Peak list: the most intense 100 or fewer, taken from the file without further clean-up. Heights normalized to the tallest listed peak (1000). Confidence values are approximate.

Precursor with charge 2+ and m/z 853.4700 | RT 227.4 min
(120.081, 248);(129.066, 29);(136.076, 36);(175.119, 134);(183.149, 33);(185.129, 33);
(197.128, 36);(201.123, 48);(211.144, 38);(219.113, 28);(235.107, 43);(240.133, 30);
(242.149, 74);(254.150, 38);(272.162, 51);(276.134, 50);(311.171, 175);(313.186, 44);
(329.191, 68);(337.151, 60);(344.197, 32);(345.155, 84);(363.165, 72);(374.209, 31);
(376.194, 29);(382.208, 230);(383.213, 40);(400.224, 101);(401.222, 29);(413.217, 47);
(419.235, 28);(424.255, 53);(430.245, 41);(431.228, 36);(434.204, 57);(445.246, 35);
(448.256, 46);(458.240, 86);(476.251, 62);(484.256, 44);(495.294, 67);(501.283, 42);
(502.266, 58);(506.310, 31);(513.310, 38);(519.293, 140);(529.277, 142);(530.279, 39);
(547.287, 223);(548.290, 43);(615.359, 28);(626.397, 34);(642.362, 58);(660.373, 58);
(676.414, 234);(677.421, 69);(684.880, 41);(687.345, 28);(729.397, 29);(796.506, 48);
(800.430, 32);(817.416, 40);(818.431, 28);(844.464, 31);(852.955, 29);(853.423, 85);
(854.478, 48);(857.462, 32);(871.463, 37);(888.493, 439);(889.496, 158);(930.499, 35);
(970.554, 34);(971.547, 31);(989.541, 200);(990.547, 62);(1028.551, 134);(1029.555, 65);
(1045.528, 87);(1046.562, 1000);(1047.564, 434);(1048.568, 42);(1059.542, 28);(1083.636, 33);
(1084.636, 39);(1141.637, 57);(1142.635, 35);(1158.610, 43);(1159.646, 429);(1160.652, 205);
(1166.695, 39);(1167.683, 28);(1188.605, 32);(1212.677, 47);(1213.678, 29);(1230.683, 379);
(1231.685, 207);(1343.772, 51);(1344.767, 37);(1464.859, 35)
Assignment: GAFSLAIGTPDGLFAVR[+14.0157] [speculative]
Identified fragments: 506.310 y4, 676.414 y6, 888.493 y8, 989.541 y9, 1046.562 y10, 1159.646 y11, 1230.683 y12, 1343.772 y13, 129.066 b2, 276.134 b3, 363.165 b4, 476.251 b5, 547.287 b6, 660.373 b7, 871.463 y8-NH3, 1028.551 y10-H2O, 1141.637 y11-H2O, 1212.677 y12-H2O, 345.155 b4-H2O, 458.240 b5-H2O, 529.277 b6-H2O, 642.362 b7-H2O, 800.430 b9-H2O, 448.256 a5, 519.293 a6, 844.464 precursor-H2O²⁺, 185.129 internal-LA, 201.123 internal-SL, 219.113 internal-AF, 235.107 internal-FS, 242.149 internal-AIG, 254.150 internal-SLA-H2O, 272.162 internal-SLA, 120.081 immonium F, 530.279 b6-H2O+i, 548.290 b6+i, 677.421 y6+i, 889.496 y8+i, 990.547 y9+i, 1029.555 y10-H2O+i, 1047.564 y10+i, 1048.568 y10+2i, 1142.635 y11-H2O+i, 1160.652 y11+i, 1213.678 y12-H2O+i, 1231.685 y12+i, 1344.767 y13+i

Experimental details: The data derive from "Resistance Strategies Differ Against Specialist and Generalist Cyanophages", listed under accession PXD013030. Sample conditions: organism: Synechococcus; treatment: cyanophage infection. The digest was prepared with trypsin. How were the spectra acquired? On Q Exactive, using HCD.